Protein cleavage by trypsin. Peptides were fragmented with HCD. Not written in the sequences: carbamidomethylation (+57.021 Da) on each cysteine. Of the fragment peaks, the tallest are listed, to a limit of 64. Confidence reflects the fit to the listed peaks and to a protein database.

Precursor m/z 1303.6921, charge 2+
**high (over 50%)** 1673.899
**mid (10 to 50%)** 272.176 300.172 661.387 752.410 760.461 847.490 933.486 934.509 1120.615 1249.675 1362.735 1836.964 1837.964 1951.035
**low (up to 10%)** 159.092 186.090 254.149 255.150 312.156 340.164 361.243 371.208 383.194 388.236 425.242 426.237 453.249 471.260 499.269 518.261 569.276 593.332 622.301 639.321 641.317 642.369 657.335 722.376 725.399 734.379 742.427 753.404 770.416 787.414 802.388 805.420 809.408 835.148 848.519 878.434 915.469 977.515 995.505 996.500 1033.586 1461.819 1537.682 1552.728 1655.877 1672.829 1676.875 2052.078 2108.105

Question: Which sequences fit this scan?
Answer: WLAQGTLYPDVIESVSSVGGSVTIK 99%

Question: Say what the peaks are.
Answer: W immonium 159.092 | a2 272.176 | b2 300.172 | int PDV 312.156 | y3 361.243 | b3 371.208 | int PDVI 425.242 | b4 499.269 | b6-H2O 639.321 | int PDVIES 641.317 | b6 657.335 | y7 661.387 | a7 742.427 | b7-H2O 752.410 | b7-NH3 753.404 | y8 760.461 | b7 770.416 | y9 847.490 | b8-H2O 915.469 | b8 933.486 | y10 934.509 | y11 1033.586 | y12 1120.615 | y13 1249.675 | y14 1362.735 | y15 1461.819 | y17-H2O 1655.877 | b15 1672.829 | y17 1673.899 | y18 1836.964 | y18 isotope 1837.964 | y21 2108.105

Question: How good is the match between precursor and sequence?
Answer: Using the theoretical m/z of 1303.6892, one obtains an error of +2.2 ppm.